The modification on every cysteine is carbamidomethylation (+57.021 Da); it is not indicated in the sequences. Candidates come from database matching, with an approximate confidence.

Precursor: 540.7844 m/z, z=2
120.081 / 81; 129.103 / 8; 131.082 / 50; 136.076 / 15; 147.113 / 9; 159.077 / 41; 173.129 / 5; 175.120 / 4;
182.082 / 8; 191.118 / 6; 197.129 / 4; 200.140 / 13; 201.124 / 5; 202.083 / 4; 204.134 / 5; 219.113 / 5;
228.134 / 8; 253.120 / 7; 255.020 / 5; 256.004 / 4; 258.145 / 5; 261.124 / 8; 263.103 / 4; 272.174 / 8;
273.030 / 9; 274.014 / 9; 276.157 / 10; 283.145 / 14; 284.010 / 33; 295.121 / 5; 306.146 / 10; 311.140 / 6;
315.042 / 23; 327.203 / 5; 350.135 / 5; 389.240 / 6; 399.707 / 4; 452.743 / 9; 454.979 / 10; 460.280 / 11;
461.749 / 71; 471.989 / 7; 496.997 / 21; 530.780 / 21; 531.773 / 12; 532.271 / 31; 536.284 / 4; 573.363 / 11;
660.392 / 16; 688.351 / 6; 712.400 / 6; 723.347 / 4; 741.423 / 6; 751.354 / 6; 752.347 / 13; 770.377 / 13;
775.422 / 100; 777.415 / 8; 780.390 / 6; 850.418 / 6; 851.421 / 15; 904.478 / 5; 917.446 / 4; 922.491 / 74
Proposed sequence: SAFN(+0.98)SIAIEK, confident
PTMs: deamidation on N4
Calculated mass: 1079.5499 Da
Intensity explained: 61%
Backbone bonds with an ion: 8 of 9
From protein: Oxysterol-binding protein-related protein 6 (OSBPL6, Q9BZF3)
What each peak is: 775.422 y7+, 120.081 imm F, 922.491 y8+, 461.749 y8++, 131.082 a2+, 159.077 b2+, 532.271 prec-NH3++, 660.392 y6+, 460.280 y4+, 573.363 y5+, 276.157 y2+, 306.146 b3+, 147.113 y1+, 452.743 y8-H2O++, 129.103 y1-H2O+, 191.118 int(AF-CO), 389.240 y3+, 201.124 int(SI), 258.145 y2-H2O+, 219.113 int(AF), 173.129 int(SI-CO), 904.478 y8-H2O+, 350.135 int(FN(+0.98)S), 263.103 int(FN(+0.98))

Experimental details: Sample: Homo sapiens. Proteins were subjected to digestion with trypsin. Fragmentation was done with HCD.